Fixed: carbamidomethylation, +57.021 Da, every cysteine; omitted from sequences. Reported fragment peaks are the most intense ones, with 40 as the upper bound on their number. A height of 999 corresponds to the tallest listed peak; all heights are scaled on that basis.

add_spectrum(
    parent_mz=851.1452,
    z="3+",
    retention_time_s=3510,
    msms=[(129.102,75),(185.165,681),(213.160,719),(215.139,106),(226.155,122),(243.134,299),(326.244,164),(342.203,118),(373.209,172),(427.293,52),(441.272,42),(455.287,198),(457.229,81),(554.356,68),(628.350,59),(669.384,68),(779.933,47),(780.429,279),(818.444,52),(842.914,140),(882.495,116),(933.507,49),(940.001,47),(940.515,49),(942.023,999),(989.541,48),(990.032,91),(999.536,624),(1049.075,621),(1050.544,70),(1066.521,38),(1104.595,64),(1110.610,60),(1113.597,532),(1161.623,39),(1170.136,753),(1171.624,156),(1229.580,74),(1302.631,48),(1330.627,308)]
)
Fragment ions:
m/z 185.165: a2
m/z 213.160: b2
m/z 215.139: internal LE-CO
m/z 243.134: internal LE
m/z 326.244: b3
m/z 342.203: internal VLE
m/z 427.293: a4
m/z 441.272: internal VLEV
m/z 455.287: b4
m/z 457.229: internal LEVD
m/z 554.356: b5
m/z 669.384: b6
m/z 779.933: y13 2+
m/z 780.429: y20 3+
m/z 933.507: y16-NH3 2+
m/z 942.023: y16 2+
m/z 999.536: y17 2+
m/z 1049.075: y18 2+
m/z 1104.595: y9
m/z 1113.597: y19 2+
m/z 1161.623: y20-NH3 2+
m/z 1170.136: y20 2+
Top candidate: LVLEVDPNIQAVRTQEKEQIKT
ID confidence: fairly confident
Molecular formula: C111H191N31O37 | Precursor mass error: +4.7 ppm | Share of listed intensity explained: 79% | Bond coverage: 7 of 21 | Species: Homo sapiens | Neutral mass: 2550.414 Da

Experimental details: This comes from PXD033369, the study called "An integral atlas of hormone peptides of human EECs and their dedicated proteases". The sample under study is from Homo sapiens. The sample: genotype: wild type. Keep in mind that nobody digested this sample with a protease before measuring it. The experiment used Orbitrap Exploris 480 as its mass spectrometer.